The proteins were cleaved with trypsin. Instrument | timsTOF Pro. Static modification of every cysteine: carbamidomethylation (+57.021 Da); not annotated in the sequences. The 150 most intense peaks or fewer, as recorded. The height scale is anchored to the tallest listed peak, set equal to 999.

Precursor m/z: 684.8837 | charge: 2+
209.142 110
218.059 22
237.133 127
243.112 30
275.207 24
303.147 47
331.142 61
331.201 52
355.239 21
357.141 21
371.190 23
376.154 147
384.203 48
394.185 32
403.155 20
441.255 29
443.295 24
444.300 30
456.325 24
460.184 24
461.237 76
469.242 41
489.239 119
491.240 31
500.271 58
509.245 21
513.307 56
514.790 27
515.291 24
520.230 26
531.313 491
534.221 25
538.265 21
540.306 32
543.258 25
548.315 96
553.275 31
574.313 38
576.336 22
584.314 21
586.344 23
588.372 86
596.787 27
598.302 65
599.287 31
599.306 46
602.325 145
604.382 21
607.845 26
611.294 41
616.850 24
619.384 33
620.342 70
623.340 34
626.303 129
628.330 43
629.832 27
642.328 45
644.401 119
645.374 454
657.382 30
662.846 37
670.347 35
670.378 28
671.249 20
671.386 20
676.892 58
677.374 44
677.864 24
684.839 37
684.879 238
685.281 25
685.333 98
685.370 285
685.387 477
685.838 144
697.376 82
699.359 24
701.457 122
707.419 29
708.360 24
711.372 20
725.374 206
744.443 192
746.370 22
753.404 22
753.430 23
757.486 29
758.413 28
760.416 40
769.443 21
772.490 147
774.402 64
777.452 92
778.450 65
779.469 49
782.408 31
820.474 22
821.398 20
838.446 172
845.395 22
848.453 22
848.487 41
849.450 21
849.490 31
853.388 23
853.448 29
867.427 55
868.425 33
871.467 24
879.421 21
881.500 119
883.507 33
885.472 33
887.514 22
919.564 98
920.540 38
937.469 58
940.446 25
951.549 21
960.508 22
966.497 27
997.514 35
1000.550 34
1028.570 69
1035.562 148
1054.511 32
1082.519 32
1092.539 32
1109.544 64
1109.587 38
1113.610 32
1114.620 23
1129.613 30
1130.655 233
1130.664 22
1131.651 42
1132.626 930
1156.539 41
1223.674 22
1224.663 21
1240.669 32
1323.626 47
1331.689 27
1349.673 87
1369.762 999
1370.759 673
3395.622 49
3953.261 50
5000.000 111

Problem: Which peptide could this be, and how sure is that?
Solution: HVPDYLIPSSLK (prob. 0.99)

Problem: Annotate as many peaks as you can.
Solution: 1132.626 [y10] | 531.313 [y5] | 684.879 [prec^2+] | 725.374 [b6] | 838.446 [b7] | 1035.562 [y9] | 376.154 [int. PDY] | 237.133 [b2] | 644.401 [y6] | 209.142 [a2] | 1109.544 [b10] | 513.307 [y5-H2O] | 920.540 [y8] | 757.486 [y7] | 607.845 [y11-NH3^2+]

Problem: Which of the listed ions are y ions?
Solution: y5, y6, y7, y8, y9 and y10.